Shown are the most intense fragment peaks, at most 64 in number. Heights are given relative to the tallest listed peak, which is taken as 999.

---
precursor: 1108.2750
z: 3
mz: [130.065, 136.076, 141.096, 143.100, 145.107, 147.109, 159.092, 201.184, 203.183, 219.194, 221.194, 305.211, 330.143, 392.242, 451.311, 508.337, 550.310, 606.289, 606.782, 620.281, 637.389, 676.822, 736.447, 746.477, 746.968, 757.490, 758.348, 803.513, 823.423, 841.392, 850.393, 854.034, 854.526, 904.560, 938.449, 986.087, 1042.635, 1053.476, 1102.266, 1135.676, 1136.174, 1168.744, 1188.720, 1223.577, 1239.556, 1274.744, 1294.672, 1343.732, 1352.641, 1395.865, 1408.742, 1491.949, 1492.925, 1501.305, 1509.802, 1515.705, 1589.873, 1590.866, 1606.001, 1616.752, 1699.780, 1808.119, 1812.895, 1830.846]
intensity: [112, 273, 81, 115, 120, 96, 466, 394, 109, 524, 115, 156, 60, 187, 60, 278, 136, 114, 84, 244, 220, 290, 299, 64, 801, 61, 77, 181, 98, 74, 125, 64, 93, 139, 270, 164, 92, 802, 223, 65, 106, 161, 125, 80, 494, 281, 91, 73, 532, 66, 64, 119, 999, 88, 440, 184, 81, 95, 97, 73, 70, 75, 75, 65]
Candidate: (+304.21)-SGTSWDDWLYTTLPNLK(+304.21)VEGK(+304.21) (very strong)
Modified residues: an iTRAQ 8-plex tag on the N-terminus, an iTRAQ 8-plex tag on K17 and an iTRAQ 8-plex tag on K21
Elemental formula: C131[13C]21H236N35[15N]3O44
Calculated mass: 3321.8013 Da
Share of listed intensity explained: 65%
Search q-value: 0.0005
Source protein: Flavodoxin-like domain-containing protein (PTTT1_LOCUS35102, A0A8J9X989)
Precursor neutral mass: 3321.803 Da
Annotated peaks:
ion	m/z
imm Y	136.076
imm W	159.092
whole tag	305.211
b1	392.242
y1	451.311
y2	508.337
b3	550.310
y3	637.389
y4	736.447
y8^2+	746.968
int(PNLK(+304.21))	757.490
y9^2+	803.513
b5	823.423
y10^2+	854.034
y11^2+	904.560
b6	938.449
y12^2+	986.087
y13^2+	1042.635
b7	1053.476
p-18^3+	1102.266
y14^2+	1135.676
y14^2+ isotope	1136.174
y5	1168.744
b8	1239.556
b18^2+	1343.732
b9	1352.641
y7	1395.865
y8	1492.925
b10	1515.705
y9	1606.001
b11	1616.752
b12-18	1699.780
y11	1808.119
b13-18	1812.895

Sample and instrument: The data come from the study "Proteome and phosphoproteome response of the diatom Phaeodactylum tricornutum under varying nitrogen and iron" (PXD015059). The sample originates from Phaeodactylum tricornutum. Proteins were subjected to digestion with trypsin. Analysis was carried out on LTQ Orbitrap Velos.